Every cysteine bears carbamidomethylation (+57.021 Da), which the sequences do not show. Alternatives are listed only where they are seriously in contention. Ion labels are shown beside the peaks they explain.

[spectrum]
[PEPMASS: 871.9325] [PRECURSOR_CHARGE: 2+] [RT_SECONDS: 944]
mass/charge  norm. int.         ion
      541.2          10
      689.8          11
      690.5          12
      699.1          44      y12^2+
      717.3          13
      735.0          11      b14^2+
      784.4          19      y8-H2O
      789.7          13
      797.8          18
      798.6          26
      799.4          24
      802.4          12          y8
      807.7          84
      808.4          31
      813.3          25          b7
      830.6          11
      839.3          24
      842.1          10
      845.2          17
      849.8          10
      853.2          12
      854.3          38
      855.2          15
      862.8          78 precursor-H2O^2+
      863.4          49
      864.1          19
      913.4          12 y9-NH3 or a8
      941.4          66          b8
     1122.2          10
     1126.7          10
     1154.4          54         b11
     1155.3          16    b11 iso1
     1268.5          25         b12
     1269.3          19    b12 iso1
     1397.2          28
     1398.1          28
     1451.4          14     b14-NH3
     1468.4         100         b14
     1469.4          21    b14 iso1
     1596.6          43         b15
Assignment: GSSDRYFQGGVNEAKK, fairly confident
Modified residues: none | Elemental formula: C74H115N23O26 | Explained intensity: 52% | Backbone bonds with an ion: 7 of 15 | Protein match: Inosine-5'-monophosphate dehydrogenase (guaB, A0A2T5IIF9) | Position in protein: 402-417 | Neutral mass: 1741.850 Da | Order taken from the database: G1-D4, R5-F7, G9-V11, E13-A14

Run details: Species sampled: Trichococcus patagoniensis. The protein sample was treated with trypsin for digestion. Spectra were acquired by CID fragmentation; the instrument was LTQ Orbitrap. Expect fragment mass errors of up to 0.5 m/z.